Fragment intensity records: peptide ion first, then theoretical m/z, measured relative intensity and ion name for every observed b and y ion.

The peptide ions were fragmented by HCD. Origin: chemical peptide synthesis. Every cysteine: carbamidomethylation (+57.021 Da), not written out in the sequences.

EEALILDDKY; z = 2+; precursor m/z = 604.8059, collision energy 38
182.081; 10 "y1" / 259.092; 94 "b2" / 310.176; 75 "y2" / 330.130; 77 "b3" / 425.203; 100 "y3" / 443.214; 15 "b4" / 540.230; 62 "y4" / 556.298; 2 "b5" / 653.314; 88 "y5" / 766.398; 48 "y6" /
879.482; 13 "y7" / 950.519; 13 "y8" / 1079.562; 1 "y9"

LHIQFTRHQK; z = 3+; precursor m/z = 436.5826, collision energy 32
147.113; 12 "y1" / 251.150; 100 "b2" / 275.171; 4 "y2" / 335.193; 1 "y5²⁺" / 364.234; 11 "b3" / 408.727; 6 "y6²⁺" / 412.230; 4 "y3" / 448.759; 1 "b7²⁺" / 472.757; 24 "y7²⁺" / 492.293; 1 "b4" /
517.288; 1 "b8²⁺" / 529.299; 50 "y8²⁺" / 568.331; 5 "y4" / 597.828; 20 "y9²⁺" / 669.379; 10 "y5" / 816.448; 46 "y6" / 896.510; 3 "b7" / 944.506; 24 "y7" / 1057.590; 4 "y8"

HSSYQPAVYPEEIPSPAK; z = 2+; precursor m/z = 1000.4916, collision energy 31
225.098; 54 "b2" / 312.130; 18 "b3" / 315.203; 76 "y3" / 475.194; 15 "b4" / 499.287; 100 "y5" / 603.252; 52 "b5" / 612.372; 16 "y6" / 870.410; 32 "b8" / 967.509; 52 "y9" / 1033.474; 32 "b9" /
1130.573; 37 "y10" / 1397.731; 86 "y13"

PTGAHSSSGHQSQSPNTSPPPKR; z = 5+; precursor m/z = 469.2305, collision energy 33
175.119; 10 "y1" / 199.108; 5 "b2" / 232.616; 10 "b5²⁺" / 249.163; 14 "y4²⁺" / 256.129; 3 "b3" / 276.132; 3 "b6²⁺" / 297.690; 39 "y5²⁺" / 327.166; 4 "b4" / 341.206; 3 "y6²⁺" / 349.825; 2 "b11³⁺" /
378.836; 3 "b12³⁺" / 400.267; 24 "y3" / 421.522; 12 "b13³⁺" / 450.532; 22 "b14³⁺" / 460.204; 6 "b10²⁺" / 464.225; 6 "b5" / 482.883; 6 "b15³⁺" / 497.319; 66 "y4" / 520.898; 4 "b16³⁺" / 524.234; 9 "b11²⁺" /
551.257; 2 "b6" / 554.580; 2 "b17³⁺" / 567.750; 8 "b12²⁺" / 594.372; 100 "y5" / 631.779; 14 "b13²⁺" / 675.295; 35 "b14²⁺" / 681.404; 14 "y6" / 780.843; 7 "b16²⁺" / 782.343; 4 "b9" / 782.452; 4 "y7" /
919.402; 3 "b10"

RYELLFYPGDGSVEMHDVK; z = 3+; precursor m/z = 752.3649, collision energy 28
147.113; 9 "y1" / 246.181; 20 "y2" / 338.195; 1 "b5²⁺" / 361.208; 5 "y3" / 411.729; 6 "b6²⁺" / 429.213; 1 "y7²⁺" / 498.267; 7 "y4" / 501.240; 6 "y9²⁺" / 562.298; 8 "b4" / 587.264; 2 "y11²⁺" /
629.308; 9 "y5" / 635.790; 100 "y12²⁺" / 675.382; 38 "b5" / 717.322; 22 "y13²⁺" / 749.372; 8 "b13²⁺" / 758.350; 15 "y6" / 822.451; 96 "b6" / 857.419; 7 "y7" / 944.451; 6 "y8" / 985.514; 84 "b7" /
1001.472; 12 "y9" / 1005.457; 13 "b17²⁺" / 1173.521; 16 "y11" / 1254.615; 6 "b10" / 1270.573; 41 "y12"

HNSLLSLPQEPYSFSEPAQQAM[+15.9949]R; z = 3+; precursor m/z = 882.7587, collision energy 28
175.119; 7 "y1" / 252.109; 7 "b2" / 261.129; 10 "y4²⁺" / 322.154; 5 "y2" / 325.158; 2 "y5²⁺" / 339.141; 5 "b3" / 393.191; 7 "y3" / 409.203; 37 "y7²⁺" / 431.743; 2 "b8²⁺" / 452.225; 11 "b4" /
473.724; 2 "y8²⁺" / 517.240; 1 "y9²⁺" / 521.250; 12 "y4" / 560.293; 8 "b10²⁺" / 565.309; 28 "b5" / 590.774; 3 "y10²⁺" / 608.820; 5 "b11²⁺" / 649.309; 9 "y5" / 652.341; 16 "b6" / 690.351; 2 "b12²⁺" /
720.346; 6 "y6" / 733.867; 4 "b13²⁺" / 764.348; 29 "y13²⁺" / 765.425; 62 "b7" / 807.402; 5 "b14²⁺" / 817.398; 100 "y7" / 941.425; 19 "y16²⁺" / 946.441; 17 "y8" / 990.537; 12 "b9" / 997.967; 2 "y17²⁺" /
1033.473; 33 "y9" / 1119.579; 43 "b10" / 1180.542; 16 "y10" / 1267.574; 16 "y11" / 1379.695; 4 "b12" / 1430.637; 4 "y12" / 1466.727; 2 "b13" / 1527.690; 17 "y13" / 1829.870; 3 "b16"

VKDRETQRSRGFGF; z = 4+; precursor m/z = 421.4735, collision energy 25
166.086; 10 "y1" / 223.108; 1 "y2" / 228.171; 1 "b2" / 314.674; 1 "b5²⁺" / 343.198; 1 "b3" / 413.720; 1 "y7²⁺" / 419.565; 1 "b10³⁺" / 438.573; 1 "b11³⁺" / 447.565; 4 "y11³⁺" / 485.908; 36 "y12³⁺" /
487.595; 1 "b12³⁺" / 506.603; 4 "b13³⁺" / 507.278; 1 "b8²⁺" / 528.273; 1 "y9²⁺" / 528.606; 100 "y13³⁺" / 592.794; 1 "y10²⁺" / 728.358; 1 "y12²⁺"

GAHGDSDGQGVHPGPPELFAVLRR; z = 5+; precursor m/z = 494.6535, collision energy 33
129.066; 2 "b2" / 175.119; 13 "y1" / 219.590; 1 "b5²⁺" / 263.106; 1 "b6²⁺" / 266.125; 8 "b3" / 307.708; 3 "y5²⁺" / 320.620; 2 "b7²⁺" / 323.146; 3 "b4" / 331.220; 1 "y2" / 349.130; 3 "b8²⁺" /
367.557; 2 "y9³⁺" / 381.243; 13 "y6²⁺" / 399.908; 4 "y10³⁺" / 437.785; 20 "y7²⁺" / 438.173; 8 "b5" / 444.304; 2 "y3" / 451.266; 6 "y12³⁺" / 496.953; 8 "y13³⁺" / 502.306; 9 "y8²⁺" / 525.205; 9 "b6" /
543.373; 2 "y4" / 548.983; 7 "y15³⁺" / 550.832; 27 "y9²⁺" / 559.734; 2 "b12²⁺" / 599.359; 14 "y10²⁺" / 610.676; 5 "y17³⁺" / 614.410; 3 "y5" / 627.870; 18 "y11²⁺" / 636.771; 6 "b14²⁺" / 640.232; 7 "b7" /
649.018; 1 "y18³⁺" / 676.396; 100 "y12²⁺" / 697.254; 6 "b8" / 744.925; 3 "y13²⁺" / 761.478; 2 "y6" / 794.460; 1 "y14²⁺" / 822.970; 1 "y15²⁺" / 874.562; 1 "y7" / 981.402; 1 "b11" / 1100.657; 1 "y9"

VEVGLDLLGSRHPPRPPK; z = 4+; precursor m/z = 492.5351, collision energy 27
147.113; 15 "y1" / 171.113; 23 "y3²⁺" / 229.118; 65 "b2" / 244.166; 8 "y2" / 249.163; 2 "y4²⁺" / 328.187; 4 "b3" / 341.218; 3 "y3" / 346.216; 30 "y6²⁺" / 385.208; 6 "b4" / 452.274; 9 "y12³⁺" /
490.616; 5 "y13³⁺" / 528.311; 15 "y14³⁺" / 547.318; 60 "y15³⁺" / 564.823; 36 "y10²⁺" / 580.341; 100 "y16³⁺" / 594.372; 6 "y5" / 621.365; 28 "y11²⁺" / 623.355; 21 "y17³⁺" / 677.907; 22 "y12²⁺" / 691.425; 9 "y6" /
735.420; 40 "y13²⁺" / 791.962; 9 "y14²⁺" / 820.473; 50 "y15²⁺"

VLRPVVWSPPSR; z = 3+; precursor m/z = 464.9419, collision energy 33
175.119; 10 "y1" / 180.106; 2 "y3²⁺" / 185.134; 1 "b3²⁺" / 213.160; 3 "b2" / 228.632; 36 "y4²⁺" / 233.660; 1 "b4²⁺" / 262.151; 9 "y2" / 272.148; 2 "y5²⁺" / 283.195; 2 "b5²⁺" / 332.729; 1 "b6²⁺" /
359.204; 46 "y3" / 365.188; 1 "y6²⁺" / 369.261; 14 "b3" / 425.769; 3 "b7²⁺" / 456.257; 100 "y4" / 466.314; 2 "b4" / 469.285; 4 "b8²⁺" / 543.289; 62 "y5" / 565.382; 43 "b5" / 590.833; 4 "y10²⁺" /
647.375; 4 "y11²⁺" / 664.450; 73 "b6" / 729.368; 27 "y6" / 828.436; 1 "y7" / 850.530; 14 "b7" / 937.562; 7 "b8" / 1024.557; 1 "y9"